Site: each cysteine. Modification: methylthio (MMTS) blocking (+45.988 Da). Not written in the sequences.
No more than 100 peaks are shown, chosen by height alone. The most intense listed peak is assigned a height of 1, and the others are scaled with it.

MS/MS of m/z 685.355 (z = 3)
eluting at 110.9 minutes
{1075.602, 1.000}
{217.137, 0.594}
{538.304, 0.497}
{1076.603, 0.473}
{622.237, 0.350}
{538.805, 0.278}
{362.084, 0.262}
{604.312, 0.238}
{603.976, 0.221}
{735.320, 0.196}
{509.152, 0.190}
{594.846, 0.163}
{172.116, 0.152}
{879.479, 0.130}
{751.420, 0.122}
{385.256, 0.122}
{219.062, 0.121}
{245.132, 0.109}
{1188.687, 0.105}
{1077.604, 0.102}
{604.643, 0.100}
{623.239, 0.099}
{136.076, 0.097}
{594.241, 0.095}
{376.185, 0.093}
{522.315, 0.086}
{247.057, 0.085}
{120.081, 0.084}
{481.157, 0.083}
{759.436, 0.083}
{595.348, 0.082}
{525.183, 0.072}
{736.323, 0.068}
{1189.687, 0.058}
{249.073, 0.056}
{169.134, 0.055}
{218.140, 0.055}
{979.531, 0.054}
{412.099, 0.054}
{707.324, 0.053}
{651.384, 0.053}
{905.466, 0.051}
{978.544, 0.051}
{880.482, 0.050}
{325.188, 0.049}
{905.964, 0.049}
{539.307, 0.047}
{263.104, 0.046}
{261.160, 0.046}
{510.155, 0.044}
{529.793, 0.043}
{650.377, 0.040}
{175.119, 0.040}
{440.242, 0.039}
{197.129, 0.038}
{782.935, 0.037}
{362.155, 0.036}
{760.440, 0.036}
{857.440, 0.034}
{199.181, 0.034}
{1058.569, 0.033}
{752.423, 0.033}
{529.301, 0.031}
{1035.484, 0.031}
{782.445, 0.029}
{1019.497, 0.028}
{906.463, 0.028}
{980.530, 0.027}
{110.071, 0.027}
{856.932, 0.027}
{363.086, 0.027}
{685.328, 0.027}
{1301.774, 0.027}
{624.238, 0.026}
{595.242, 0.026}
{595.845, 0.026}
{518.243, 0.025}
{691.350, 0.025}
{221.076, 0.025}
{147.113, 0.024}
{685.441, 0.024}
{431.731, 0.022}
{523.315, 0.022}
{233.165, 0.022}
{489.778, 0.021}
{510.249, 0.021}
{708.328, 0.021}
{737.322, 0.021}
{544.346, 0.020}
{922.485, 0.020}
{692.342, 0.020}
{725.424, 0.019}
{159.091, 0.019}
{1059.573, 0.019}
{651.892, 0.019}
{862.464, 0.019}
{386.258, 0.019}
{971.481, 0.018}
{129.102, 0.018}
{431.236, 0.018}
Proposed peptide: MIPCDFLIPVQTQHPIR
Conf.: 0.99
Modifications: only the fixed ones
Molecular formula: C92H148N24O23S3
Calculated mass: 2053.0311 Da
Explained intensity: 85%
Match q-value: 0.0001
Observed mass: 2053.043 Da
Peak annotations:
y1 175.119
y3 385.256
y4 522.315
y5 650.377
y6 751.420
y7 879.479
y7++ 440.242
y8 978.544
y8++ 489.778
y9 1075.602
y9++ 538.304
y10 1188.687
y10++ 594.846
y11 1301.774
y11++ 651.384
y14++ 856.932
y15++ 905.466
y15+++ 603.976
b2 245.132
y7-H2O++ 431.236
y7-NH3++ 431.731
y9-NH3 1058.569
y9-H2O++ 529.301
y9-NH3++ 529.793
a2 217.137
internal PV-CO 169.134
internal PV 197.129
internal PC-CO 219.062
internal FL-CO 233.165
internal PC 247.057
internal FL 261.160
internal DF 263.104
internal PVQ 325.188
internal PCD 362.084
internal DFL 376.185
internal CDF 412.099
internal PCDF 509.152
internal CDFL 525.183
internal PCDFL 622.237
internal PVQTQH 691.350
internal PCDFLI 735.320
imm H 110.071
imm F 120.081
a2 13C 218.140
internal PCD 13C 363.086
y3 13C 386.258
internal PCDF 13C 510.155
y4 13C 523.315
y9++ 13C 538.805
y9++ 13C2 539.307
y10++ 13C 595.348
y10++ 13C2 595.845
y15+++ 13C 604.312
y15+++ 13C2 604.643
internal PCDFL 13C 623.239
internal PCDFL 13C2 624.238
internal PCDFLI 13C 736.323
internal PCDFLI 13C2 737.322
y6 13C 752.423
y14++ 13C 857.440
y7 13C 880.482
y15++ 13C 905.964
y15++ 13C2 906.463
y9-NH3 13C 1059.573
y9 13C 1076.603
y9 13C2 1077.604
y10 13C 1189.687

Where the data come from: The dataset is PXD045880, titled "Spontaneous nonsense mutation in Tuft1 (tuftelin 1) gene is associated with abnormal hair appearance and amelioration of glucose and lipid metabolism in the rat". Source species: Rattus norvegicus. Conditions of this sample: strain: BXH6 recombinant inbred; material: liver; genotype: wild type. The proteins were cleaved with trypsin. Note that the data were acquired on Orbitrap Exploris 480 with HCD fragmentation.